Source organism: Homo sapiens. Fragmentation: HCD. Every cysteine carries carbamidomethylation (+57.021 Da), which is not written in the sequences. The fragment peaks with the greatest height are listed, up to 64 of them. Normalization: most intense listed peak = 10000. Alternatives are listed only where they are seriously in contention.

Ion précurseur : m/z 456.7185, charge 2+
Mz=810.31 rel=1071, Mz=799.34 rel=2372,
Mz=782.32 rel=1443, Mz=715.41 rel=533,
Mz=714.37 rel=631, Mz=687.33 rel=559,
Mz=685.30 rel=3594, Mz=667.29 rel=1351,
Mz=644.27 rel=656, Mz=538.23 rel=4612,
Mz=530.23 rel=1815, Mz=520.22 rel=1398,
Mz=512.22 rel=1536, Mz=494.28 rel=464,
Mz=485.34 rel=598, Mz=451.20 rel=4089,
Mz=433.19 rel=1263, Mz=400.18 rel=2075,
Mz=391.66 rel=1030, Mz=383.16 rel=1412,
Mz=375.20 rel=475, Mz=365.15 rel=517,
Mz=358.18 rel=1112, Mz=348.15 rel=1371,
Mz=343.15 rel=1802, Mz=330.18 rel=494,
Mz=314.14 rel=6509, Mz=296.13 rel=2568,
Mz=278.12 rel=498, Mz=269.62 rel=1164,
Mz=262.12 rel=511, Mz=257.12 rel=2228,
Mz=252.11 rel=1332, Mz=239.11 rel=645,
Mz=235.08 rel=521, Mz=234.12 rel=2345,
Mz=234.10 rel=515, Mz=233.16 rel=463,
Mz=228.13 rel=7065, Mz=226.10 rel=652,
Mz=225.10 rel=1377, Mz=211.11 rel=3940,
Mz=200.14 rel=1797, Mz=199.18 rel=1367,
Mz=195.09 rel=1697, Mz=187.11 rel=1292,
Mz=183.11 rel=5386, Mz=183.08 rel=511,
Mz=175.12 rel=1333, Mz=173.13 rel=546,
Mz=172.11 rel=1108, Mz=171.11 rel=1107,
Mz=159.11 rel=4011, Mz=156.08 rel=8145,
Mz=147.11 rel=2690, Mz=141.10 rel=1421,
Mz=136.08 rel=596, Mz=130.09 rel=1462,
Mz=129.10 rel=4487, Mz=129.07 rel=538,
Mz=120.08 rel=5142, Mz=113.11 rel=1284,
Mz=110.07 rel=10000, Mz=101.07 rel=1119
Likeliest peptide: LNFSHGTH [99%]
Modifications: none
Chemical formula: C40H57N13O12
Monoisotopic mass: 911.4250 Da
Intensity explained: 65%
Cleavages seen: 7 of 7
From protein: Pyruvate kinase PKM (PKM, P14618)
Location: 74-81
Taxon: Homo sapiens
Order not fixed by the main ion series: none
Peak identities:
Mz=810.31 rel=1071 annotation=?, Mz=799.34 rel=2372 annotation=y(7),
Mz=782.32 rel=1443 annotation=y(7)-NH3, Mz=715.41 rel=533 annotation=?,
Mz=714.37 rel=631 annotation=?, Mz=687.33 rel=559 annotation=?,
Mz=685.30 rel=3594 annotation=y(6), Mz=667.29 rel=1351 annotation=y(6)-H2O,
Mz=644.27 rel=656 annotation=?, Mz=538.23 rel=4612 annotation=y(5),
Mz=530.23 rel=1815 annotation=?, Mz=520.22 rel=1398 annotation=y(5)-H2O,
Mz=512.22 rel=1536 annotation=?, Mz=494.28 rel=464 annotation=?,
Mz=485.34 rel=598 annotation=?, Mz=451.20 rel=4089 annotation=y(4),
Mz=433.19 rel=1263 annotation=y(4)-H2O, Mz=400.18 rel=2075 annotation=y(7)++,
Mz=391.66 rel=1030 annotation=y(7)-NH3++, Mz=383.16 rel=1412 annotation=?,
Mz=375.20 rel=475 annotation=b(3), Mz=365.15 rel=517 annotation=?,
Mz=358.18 rel=1112 annotation=b(3)-NH3, Mz=348.15 rel=1371 annotation=?,
Mz=343.15 rel=1802 annotation=y(6)++, Mz=330.18 rel=494 annotation=?,
Mz=314.14 rel=6509 annotation=y(3), Mz=296.13 rel=2568 annotation=y(3)-H2O,
Mz=278.12 rel=498 annotation=?, Mz=269.62 rel=1164 annotation=y(5)++,
Mz=262.12 rel=511 annotation=int NF, Mz=257.12 rel=2228 annotation=y(2),
Mz=252.11 rel=1332 annotation=?, Mz=239.11 rel=645 annotation=y(2)-H2O,
Mz=235.08 rel=521 annotation=?, Mz=234.12 rel=2345 annotation=int NF-CO,
Mz=234.10 rel=515 annotation=?, Mz=233.16 rel=463 annotation=?,
Mz=228.13 rel=7065 annotation=b(2), Mz=226.10 rel=652 annotation=y(4)++,
Mz=225.10 rel=1377 annotation=int SH, Mz=211.11 rel=3940 annotation=b(2)-NH3,
Mz=200.14 rel=1797 annotation=a(2), Mz=199.18 rel=1367 annotation=?,
Mz=195.09 rel=1697 annotation=int HG, Mz=187.11 rel=1292 annotation=?,
Mz=183.11 rel=5386 annotation=?, Mz=183.08 rel=511 annotation=?,
Mz=175.12 rel=1333 annotation=?, Mz=173.13 rel=546 annotation=?,
Mz=172.11 rel=1108 annotation=?, Mz=171.11 rel=1107 annotation=?,
Mz=159.11 rel=4011 annotation=?, Mz=156.08 rel=8145 annotation=y(1),
Mz=147.11 rel=2690 annotation=?, Mz=141.10 rel=1421 annotation=?,
Mz=136.08 rel=596 annotation=?, Mz=130.09 rel=1462 annotation=?,
Mz=129.10 rel=4487 annotation=?, Mz=129.07 rel=538 annotation=?,
Mz=120.08 rel=5142 annotation=Imm-F, Mz=113.11 rel=1284 annotation=?,
Mz=110.07 rel=10000 annotation=Imm-H, Mz=101.07 rel=1119 annotation=?